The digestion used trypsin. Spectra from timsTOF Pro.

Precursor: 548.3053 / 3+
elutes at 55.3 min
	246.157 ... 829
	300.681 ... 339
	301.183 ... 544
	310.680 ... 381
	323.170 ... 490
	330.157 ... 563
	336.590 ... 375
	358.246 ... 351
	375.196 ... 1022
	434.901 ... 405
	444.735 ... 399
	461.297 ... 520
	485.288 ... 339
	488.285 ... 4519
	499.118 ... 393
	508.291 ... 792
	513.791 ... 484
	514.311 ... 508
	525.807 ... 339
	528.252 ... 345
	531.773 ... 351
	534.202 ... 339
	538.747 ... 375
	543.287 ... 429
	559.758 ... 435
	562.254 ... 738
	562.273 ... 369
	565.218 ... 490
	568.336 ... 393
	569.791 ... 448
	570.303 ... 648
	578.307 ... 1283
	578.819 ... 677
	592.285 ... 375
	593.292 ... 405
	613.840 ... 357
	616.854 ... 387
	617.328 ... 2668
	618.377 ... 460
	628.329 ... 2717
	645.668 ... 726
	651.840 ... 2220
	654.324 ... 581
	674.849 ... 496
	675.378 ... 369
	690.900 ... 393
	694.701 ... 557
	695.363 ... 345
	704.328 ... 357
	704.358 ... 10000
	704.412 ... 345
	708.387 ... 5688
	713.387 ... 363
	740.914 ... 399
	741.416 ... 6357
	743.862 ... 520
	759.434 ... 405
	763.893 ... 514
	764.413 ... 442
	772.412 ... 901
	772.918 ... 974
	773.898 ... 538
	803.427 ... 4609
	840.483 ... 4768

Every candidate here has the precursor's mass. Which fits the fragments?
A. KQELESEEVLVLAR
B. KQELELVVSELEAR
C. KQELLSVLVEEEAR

B

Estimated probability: 99%
Assigned peaks: y2 (246.157), y3 (375.196), y4 (488.285), y9^2+ (508.291), b9^2+ (513.791), b10^2+ (578.307), y5 (617.328), b5 (628.329), y6 (704.358), b6 (741.416), y7 (803.427), b7 (840.483)